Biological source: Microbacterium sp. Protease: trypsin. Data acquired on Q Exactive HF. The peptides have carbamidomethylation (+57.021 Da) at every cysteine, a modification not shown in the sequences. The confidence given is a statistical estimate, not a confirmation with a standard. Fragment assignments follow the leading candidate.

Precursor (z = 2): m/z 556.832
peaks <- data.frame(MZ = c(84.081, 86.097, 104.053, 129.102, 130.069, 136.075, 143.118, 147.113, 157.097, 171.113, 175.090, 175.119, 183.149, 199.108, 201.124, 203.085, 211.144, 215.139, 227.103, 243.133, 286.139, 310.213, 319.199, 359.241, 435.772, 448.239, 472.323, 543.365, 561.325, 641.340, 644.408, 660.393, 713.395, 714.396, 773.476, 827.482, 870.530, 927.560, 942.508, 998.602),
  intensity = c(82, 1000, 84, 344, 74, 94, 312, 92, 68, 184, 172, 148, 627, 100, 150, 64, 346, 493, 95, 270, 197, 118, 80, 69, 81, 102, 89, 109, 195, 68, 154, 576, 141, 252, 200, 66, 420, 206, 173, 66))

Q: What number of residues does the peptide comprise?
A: 10 residues in total.

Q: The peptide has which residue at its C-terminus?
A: K = lysine.

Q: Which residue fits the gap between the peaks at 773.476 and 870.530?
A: The observed gap, 97.054, agrees with the residue mass of proline (P), 97.053.

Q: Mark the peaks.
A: 147.113 y1, 319.199 y3, 448.239 y4, 561.325 y5, 660.393 y6, 773.476 y7, 870.530 y8, 435.772 y8(2+), 243.133 b2, 129.102 y1-H2O, 201.124 y2-NH3, 215.139 a2, 183.149 PI-CO internal, 199.108 EP-CO internal, 211.144 PI internal, 227.103 EP internal, 310.213 PIV internal, 84.081 imm(K-NH3), 86.097 imm(L/I)

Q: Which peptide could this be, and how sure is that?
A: IEPIVLETAK (confident)
Likely interfering peptide: MAPEGGKAPSVTALLAR [z=3] - 175.119 y1, 203.085 b2, 359.241 y3, 472.323 y4, 543.365 y5, 644.408 y6, 927.560 y9, 998.602 y10